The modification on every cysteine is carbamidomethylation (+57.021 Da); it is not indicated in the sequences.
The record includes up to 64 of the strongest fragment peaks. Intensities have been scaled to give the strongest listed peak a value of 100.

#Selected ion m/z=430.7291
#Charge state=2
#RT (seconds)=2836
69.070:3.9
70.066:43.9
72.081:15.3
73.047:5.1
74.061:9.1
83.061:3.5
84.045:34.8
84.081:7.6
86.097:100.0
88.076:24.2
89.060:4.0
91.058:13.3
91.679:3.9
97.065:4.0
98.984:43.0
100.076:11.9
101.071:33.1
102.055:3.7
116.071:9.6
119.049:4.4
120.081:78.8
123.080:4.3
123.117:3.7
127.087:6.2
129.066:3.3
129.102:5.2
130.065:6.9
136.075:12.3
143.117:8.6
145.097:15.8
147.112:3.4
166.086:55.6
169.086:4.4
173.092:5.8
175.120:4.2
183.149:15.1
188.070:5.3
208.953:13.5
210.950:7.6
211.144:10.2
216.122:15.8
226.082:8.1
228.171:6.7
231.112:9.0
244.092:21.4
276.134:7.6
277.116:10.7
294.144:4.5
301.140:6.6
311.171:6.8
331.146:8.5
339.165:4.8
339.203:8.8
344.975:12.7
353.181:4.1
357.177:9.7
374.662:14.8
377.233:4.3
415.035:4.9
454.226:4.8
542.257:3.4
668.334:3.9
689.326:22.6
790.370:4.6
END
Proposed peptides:
  ENIPLQF, 95%
Elemental formula: C40H61N9O12 | Share of listed intensity explained: 53% | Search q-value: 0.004 | Specificity: one end was not made by the enzyme
Peak labels: {"y1": 166.086, "y2": 294.144, "b2": 244.092, "b3": 357.177, "b4": 454.226, "y2-H2O": 276.134, "y2-NH3": 277.116, "b2-H2O": 226.082, "b3-H2O": 339.165, "a1": 102.055, "internal IP-CO": 183.149, "internal IP": 211.144, "internal PLQ": 339.203, "imm(P)": 70.066, "imm(E-H2O)": 84.045, "imm(L/I)": 86.097, "imm(Q)": 101.071, "imm(F)": 120.081}

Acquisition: Recorded for this sample: material: liver. The protease here was trypsin. Fragmented by HCD.